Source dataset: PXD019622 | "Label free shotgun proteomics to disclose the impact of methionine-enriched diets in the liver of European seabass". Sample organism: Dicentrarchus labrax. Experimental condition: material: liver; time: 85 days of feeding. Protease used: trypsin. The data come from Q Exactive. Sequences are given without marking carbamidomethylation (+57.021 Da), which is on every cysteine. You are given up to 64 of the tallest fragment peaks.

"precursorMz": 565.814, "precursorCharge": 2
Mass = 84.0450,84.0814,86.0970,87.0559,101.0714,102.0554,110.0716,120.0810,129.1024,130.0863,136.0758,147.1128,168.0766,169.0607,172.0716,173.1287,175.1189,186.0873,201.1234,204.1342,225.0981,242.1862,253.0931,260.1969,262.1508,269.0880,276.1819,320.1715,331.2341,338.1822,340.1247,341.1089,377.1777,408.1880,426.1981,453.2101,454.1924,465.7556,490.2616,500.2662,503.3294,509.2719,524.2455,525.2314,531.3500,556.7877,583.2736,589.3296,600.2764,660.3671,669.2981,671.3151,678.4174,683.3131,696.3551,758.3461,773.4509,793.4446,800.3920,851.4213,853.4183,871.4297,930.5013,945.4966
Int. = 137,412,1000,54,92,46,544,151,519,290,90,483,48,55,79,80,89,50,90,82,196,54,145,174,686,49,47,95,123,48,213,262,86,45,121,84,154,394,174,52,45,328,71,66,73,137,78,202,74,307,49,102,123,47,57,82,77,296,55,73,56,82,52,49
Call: ISHDFTVALK 0.99
Modified residues: none | Calculated monoisotopic mass: 1129.6132 Da | Share of listed intensity explained: 62% | Bond coverage: 8 of 9 | From protein: Trans-1,2-dihydrobenzene-1,2-diol dehydrogenase (dhdh.2, A0A8P4K8B3) | Location: 13-22 | Protein's organism: Dicentrarchus labrax | Order not fixed by the main ion series: T6-V7
Ions assigned: y1 = 147.1128 | y2 = 260.1969 | y3 = 331.2341 | y5 = 531.3500 | y6 = 678.4174 | y7 = 793.4446 | y8 = 930.5013 | y8++ = 465.7556 | y9++ = 509.2719 | b2 = 201.1234 | b3 = 338.1822 | b4 = 453.2101 | b5 = 600.2764 | b7 = 800.3920 | b8 = 871.4297 | y1-H2O = 129.1024 | y1-NH3 = 130.0863 | y2-H2O = 242.1862 | y9-H2O++ = 500.2662 | b3-H2O = 320.1715 | b6-H2O = 683.3131 | b8-H2O = 853.4183 | a2 = 173.1287 | int SH = 225.0981 | int HD = 253.0931 | int SHD = 340.1247 | imm(K-NH3) = 84.0814 | imm(L/I) = 86.0970 | imm(H) = 110.0716 | imm(F) = 120.0810
Probable co-eluting peptide: QGGDLAVIDSR (2+), giving y1 = 175.1189 | b2 = 186.0873 | y2 = 262.1508 | y3 = 377.1777 | y4 = 490.2616 | y5 = 589.3296 | y6 = 660.3671 | y7 = 773.4509 | y9 = 945.4966